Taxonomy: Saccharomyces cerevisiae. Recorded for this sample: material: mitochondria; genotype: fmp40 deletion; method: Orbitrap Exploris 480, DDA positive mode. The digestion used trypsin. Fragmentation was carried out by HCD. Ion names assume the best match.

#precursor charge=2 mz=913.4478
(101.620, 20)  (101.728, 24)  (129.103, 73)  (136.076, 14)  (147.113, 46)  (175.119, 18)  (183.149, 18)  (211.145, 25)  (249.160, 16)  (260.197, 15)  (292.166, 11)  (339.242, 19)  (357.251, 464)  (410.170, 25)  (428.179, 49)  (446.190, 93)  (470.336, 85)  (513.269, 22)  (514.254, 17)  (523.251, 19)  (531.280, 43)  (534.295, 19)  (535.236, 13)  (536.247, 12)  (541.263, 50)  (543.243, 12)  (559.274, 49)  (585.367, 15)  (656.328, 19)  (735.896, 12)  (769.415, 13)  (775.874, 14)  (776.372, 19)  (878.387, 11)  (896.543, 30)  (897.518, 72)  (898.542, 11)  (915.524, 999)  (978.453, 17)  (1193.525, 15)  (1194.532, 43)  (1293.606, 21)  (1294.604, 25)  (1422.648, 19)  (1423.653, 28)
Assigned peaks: [(136.076, "imm(Y)"), (175.119, "y1"), (249.160, "a2"), (534.295, "b4"), (878.387, "y8"), (1193.525, "y11")]
Proposed sequence: IYKEVSEVIDDGESSR
Certainty: probable
Modifications: none
Elemental formula: C77H124N20O31
Calculated mass: 1824.8741 Da
Precursor mass error: +3.8 ppm
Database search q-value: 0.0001
From protein: Mitochondrial import inner membrane translocase subunit TIM44 (TIM44, Q01852)
Location: 155-170
Taxon: Saccharomyces cerevisiae
Stretches of unproven order: I1-E4, S6-V8, I9-S15